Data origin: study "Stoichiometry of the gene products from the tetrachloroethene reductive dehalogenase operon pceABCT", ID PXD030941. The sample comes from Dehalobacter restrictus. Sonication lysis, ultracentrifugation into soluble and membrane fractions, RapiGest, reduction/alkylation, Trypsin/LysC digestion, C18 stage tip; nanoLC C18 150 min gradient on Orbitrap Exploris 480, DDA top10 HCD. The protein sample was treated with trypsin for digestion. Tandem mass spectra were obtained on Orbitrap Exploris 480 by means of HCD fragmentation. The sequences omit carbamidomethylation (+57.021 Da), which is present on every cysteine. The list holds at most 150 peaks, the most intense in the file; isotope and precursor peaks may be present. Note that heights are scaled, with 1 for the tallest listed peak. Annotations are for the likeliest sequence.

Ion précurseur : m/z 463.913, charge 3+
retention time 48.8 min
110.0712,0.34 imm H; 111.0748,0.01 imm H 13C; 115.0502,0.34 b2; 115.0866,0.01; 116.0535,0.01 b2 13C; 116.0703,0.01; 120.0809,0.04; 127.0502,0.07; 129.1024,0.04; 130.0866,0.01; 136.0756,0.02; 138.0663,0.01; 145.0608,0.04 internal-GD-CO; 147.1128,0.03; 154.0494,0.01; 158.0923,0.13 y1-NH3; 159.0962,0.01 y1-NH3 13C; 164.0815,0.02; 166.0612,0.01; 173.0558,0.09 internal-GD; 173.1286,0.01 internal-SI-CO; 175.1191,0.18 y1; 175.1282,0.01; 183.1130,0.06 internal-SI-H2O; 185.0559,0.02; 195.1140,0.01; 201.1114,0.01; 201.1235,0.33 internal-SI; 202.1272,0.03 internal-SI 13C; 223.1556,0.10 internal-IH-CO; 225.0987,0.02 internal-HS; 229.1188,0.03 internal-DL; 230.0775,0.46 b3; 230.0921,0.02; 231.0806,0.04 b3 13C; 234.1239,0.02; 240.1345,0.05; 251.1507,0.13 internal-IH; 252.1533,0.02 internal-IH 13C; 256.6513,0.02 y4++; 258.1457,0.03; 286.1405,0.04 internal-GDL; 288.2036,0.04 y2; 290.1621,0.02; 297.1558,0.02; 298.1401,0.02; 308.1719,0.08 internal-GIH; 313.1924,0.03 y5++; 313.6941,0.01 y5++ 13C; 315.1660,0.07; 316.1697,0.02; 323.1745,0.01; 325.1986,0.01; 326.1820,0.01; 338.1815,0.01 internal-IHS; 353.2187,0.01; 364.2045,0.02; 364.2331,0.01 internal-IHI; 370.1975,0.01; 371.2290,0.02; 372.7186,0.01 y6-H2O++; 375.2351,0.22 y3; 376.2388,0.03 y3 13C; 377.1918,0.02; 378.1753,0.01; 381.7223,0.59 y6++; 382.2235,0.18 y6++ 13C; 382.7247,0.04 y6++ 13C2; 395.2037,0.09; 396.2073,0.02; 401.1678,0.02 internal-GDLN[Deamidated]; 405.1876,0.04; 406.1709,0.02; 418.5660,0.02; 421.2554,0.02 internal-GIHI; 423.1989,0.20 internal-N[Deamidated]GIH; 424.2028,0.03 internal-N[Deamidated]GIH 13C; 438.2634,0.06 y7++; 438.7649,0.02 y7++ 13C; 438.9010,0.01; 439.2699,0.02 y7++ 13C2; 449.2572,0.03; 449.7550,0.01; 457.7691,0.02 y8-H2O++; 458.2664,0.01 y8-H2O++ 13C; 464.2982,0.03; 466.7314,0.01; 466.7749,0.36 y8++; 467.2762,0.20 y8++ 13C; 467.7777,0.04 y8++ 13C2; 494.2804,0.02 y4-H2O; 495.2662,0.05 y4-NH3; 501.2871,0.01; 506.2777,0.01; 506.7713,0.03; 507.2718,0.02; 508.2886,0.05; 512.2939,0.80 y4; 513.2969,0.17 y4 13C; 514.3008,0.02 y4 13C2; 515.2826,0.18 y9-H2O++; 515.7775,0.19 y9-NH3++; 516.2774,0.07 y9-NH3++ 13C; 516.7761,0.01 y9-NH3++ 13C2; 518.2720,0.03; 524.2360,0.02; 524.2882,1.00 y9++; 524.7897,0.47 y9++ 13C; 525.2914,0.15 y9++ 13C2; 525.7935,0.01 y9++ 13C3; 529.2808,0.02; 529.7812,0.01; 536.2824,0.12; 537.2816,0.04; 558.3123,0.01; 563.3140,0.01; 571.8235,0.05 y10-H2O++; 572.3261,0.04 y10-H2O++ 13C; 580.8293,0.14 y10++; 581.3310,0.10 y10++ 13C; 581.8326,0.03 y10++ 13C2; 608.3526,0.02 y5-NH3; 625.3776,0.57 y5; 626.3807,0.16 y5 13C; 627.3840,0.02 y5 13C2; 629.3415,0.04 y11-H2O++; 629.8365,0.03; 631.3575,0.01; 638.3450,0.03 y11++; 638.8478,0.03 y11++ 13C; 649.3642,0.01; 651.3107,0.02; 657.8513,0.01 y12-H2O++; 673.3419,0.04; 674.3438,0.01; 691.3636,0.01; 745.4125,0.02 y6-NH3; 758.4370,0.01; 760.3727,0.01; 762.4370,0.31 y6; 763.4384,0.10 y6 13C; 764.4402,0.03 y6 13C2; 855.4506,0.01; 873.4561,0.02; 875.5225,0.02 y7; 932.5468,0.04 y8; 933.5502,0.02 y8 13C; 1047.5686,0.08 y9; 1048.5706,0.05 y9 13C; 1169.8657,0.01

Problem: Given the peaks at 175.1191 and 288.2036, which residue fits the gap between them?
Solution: For a gap of 113.0845, the match is leucine or isoleucine (L/I), with residue mass 113.0841.

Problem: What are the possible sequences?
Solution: {"GGDLN[Deamidated]GIHIHSIR": "very high, 99%"}

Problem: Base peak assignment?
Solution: What appears at m/z 524.2882 is y9++, namely the last 9 residues (NGIHIHSIR), charge 2+.

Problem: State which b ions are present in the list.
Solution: b2 and b3.

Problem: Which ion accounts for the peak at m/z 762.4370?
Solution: The peak at m/z 762.4370 is assigned to y6, which represents the last 6 residues (HIHSIR), charge 1+.

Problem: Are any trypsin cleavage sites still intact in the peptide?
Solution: No site was missed.